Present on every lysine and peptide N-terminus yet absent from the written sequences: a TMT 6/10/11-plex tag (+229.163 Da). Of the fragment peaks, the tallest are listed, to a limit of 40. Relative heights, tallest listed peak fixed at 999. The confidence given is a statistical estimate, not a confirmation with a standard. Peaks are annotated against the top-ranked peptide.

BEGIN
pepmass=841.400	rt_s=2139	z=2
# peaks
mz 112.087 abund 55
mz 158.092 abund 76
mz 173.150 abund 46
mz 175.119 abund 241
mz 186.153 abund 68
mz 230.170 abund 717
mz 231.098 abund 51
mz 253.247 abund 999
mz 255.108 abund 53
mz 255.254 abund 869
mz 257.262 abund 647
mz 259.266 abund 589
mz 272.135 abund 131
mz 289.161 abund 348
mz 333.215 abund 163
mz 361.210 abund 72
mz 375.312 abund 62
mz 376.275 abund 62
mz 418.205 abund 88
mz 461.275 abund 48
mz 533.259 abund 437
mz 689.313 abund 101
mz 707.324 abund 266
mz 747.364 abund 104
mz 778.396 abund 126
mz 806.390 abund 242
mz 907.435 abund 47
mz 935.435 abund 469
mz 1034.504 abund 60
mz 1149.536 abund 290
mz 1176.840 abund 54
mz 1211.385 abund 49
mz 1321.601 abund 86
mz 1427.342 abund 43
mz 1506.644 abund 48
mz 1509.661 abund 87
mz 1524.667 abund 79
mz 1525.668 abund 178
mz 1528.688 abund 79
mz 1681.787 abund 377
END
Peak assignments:
112.087: Imm-R-NH3
158.092: y1-NH3
175.119: y1
230.170: intact tag
272.135: y2-NH3
289.161: y2
333.215: a1
361.210: b1
418.205: y3
533.259: b3
689.313: b5-H2O
707.324: b5
747.364: y6
778.396: a6
806.390: b6
907.435: a7
935.435: b7
1034.504: b8
1149.536: y10
1681.787: p
Peptide: MGDSSVEVTEENR, near certain
Mods: only the fixed ones | Elemental formula: C64[13C]4H113N18[15N]O28S | Intensity explained: 51% | Backbone bonds with an ion: 9 of 12 | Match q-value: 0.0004 | Protein match: STI1 domain-containing protein (KIW84_042089, A0A9D4XES0)

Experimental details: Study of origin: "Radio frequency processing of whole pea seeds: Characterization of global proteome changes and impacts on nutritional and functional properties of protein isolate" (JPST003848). organism=Lathyrus oleraceus subsp. oleraceus. Recorded for this sample: material: seed protein isolate. Protease for the digest: trypsin. Spectrometer: Q Exactive.